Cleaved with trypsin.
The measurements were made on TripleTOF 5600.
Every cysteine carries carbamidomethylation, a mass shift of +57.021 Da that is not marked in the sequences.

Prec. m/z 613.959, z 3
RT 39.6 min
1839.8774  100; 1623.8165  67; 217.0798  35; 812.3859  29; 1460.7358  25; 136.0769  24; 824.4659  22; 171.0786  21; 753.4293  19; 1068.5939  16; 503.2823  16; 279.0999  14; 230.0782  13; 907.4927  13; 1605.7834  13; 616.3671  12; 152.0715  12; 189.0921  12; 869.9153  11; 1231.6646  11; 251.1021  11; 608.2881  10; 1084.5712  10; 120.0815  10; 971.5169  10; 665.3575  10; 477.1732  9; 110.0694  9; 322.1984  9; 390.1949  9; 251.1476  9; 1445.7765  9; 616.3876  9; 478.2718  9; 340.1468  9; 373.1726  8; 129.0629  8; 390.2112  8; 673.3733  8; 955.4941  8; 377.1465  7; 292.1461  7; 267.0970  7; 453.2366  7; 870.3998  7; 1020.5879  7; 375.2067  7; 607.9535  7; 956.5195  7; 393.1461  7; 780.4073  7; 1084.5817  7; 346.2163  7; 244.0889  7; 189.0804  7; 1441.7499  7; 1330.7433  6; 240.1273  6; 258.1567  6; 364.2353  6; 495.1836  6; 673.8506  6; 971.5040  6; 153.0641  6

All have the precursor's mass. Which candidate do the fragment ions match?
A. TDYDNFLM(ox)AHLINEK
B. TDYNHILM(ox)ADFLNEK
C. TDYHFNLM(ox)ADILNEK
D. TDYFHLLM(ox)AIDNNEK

Option A, TDYDNFLM(ox)AHLINEK. Matched b and y ions stand at 12 for A, 7 for B, 7 for C and 5 for D.

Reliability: 0.99
Fragment ions: 110.0694 -> imm(H), 120.0815 -> imm(F), 136.0769 -> imm(Y), 217.0798 -> b2, 364.2353 -> internal-HLI, 373.1726 -> y3-NH3, 375.2067 -> internal-NFL, 377.1465 -> internal-DNF, 390.1949 -> y3, 503.2823 -> y4, 607.9535 -> prec-H2O+++, 608.2881 -> prec-NH3+++, 616.3671 -> y5, 753.4293 -> y6, 812.3859 -> y13++, 824.4659 -> y7, 869.9153 -> y14++, 971.5040 -> y8, 1020.5879 -> y9-CH4SO, 1084.5817 -> y9, 1231.6646 -> y10, 1460.7358 -> y12, 1605.7834 -> y13-H2O